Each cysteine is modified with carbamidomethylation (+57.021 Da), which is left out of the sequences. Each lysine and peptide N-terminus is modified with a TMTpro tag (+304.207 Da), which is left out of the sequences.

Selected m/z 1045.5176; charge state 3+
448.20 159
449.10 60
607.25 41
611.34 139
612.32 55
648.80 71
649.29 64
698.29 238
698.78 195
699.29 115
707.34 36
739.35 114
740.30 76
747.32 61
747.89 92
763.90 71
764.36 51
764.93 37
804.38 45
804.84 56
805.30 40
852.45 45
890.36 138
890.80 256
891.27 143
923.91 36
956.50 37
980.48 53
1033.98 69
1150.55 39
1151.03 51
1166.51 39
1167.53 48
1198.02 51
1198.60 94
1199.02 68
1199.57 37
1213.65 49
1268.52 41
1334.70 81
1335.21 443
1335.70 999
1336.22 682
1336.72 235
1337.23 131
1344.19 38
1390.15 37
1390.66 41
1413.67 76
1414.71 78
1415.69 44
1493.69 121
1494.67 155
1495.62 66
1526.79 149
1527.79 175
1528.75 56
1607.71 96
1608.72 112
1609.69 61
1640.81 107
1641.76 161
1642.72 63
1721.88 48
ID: GAFNFDQETVINPETGEQIQSWYR with an M+1 precursor (85%)
Elemental formula: C134[13C]7H206N34[15N]2O45; Intensity explained: 25%; Bonds covered: 11 of 23; Protein: Dipeptidyl peptidase 3 (DPP3, G7NC55); Position in protein: 467-490; Taxon: Macaca mulatta; Precursor neutral mass: 3133.531 Da (M+1 peak); Order taken from the database: G1-D6, Q7-E8, T9-V10, E14-T15, G16-E17, S21-R24
What each peak is:
448.20 159 n/a
449.10 60 n/a
607.25 41 n/a
611.34 139 y_4+
612.32 55 y_4+ iso1
648.80 71 n/a
649.29 64 n/a
698.29 238 n/a
698.78 195 y_11++
699.29 115 n/a
707.34 36 n/a
739.35 114 y_5+
740.30 76 n/a
747.32 61 y_12++
747.89 92 n/a
763.90 71 n/a
764.36 51 n/a
764.93 37 n/a
804.38 45 n/a
804.84 56 y_13++
805.30 40 n/a
852.45 45 y_6+
890.36 138 n/a
890.80 256 n/a
891.27 143 n/a
923.91 36 n/a
956.50 37 b_6+
980.48 53 y_7+
1033.98 69 n/a
1150.55 39 n/a
1151.03 51 n/a
1166.51 39 y_9+
1167.53 48 n/a
1198.02 51 b_19++
1198.60 94 n/a
1199.02 68 n/a
1199.57 37 n/a
1213.65 49 b_8+
1268.52 41 n/a
1334.70 81 n/a
1335.21 443 n/a
1335.70 999 n/a
1336.22 682 n/a
1336.72 235 n/a
1337.23 131 n/a
1344.19 38 n/a
1390.15 37 n/a
1390.66 41 n/a
1413.67 76 b_10+
1414.71 78 b_10+ iso1
1415.69 44 n/a
1493.69 121 y_12+
1494.67 155 n/a
1495.62 66 n/a
1526.79 149 b_11+
1527.79 175 b_11+ iso1
1528.75 56 n/a
1607.71 96 y_13+
1608.72 112 y_13+ iso1
1609.69 61 n/a
1640.81 107 b_12+
1641.76 161 n/a
1642.72 63 n/a
1721.88 48 n/a

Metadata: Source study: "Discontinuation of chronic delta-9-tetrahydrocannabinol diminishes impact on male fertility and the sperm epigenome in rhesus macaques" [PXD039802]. The sample was prepared from Macaca mulatta. Recorded for this sample: run type: fraction series; material: seminal fluid; mixed conditions: pre-THC, moderate THC, heavy THC and post-discontinuation samples plus pooled reference. Digestion of the proteins employed trypsin. The mass spectrometer was Orbitrap Fusion. Fragment tolerance: 0.5 m/z.